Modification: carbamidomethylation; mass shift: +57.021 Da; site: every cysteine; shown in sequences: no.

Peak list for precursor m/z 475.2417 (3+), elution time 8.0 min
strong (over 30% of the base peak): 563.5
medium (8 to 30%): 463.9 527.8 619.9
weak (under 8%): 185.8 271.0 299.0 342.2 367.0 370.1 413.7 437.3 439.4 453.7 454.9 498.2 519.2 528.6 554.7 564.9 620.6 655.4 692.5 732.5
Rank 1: GGAIAQGHPTGASGSR
Assignment confidence: 90%
Modified residues: none | Chemical formula: C57H94N22O21 | Theoretical neutral mass: 1422.6964 Da | Error: +4.8 ppm | Matched intensity: 83% | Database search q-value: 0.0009 | Precursor neutral mass: 1422.703 Da
Fragment matches: 563.5 [y12^2] | 463.9 [y10^2] | 619.9 [y13^2] | 527.8 [y11^2] | 271.0 [a4] | 299.0 [b4] | 413.7 [y13^3] | 732.5 [y8] | 370.1 [b5]

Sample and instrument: The proteins underwent trypsin digestion. Fragmentation: CID. Fragment tolerance: 0.5 m/z.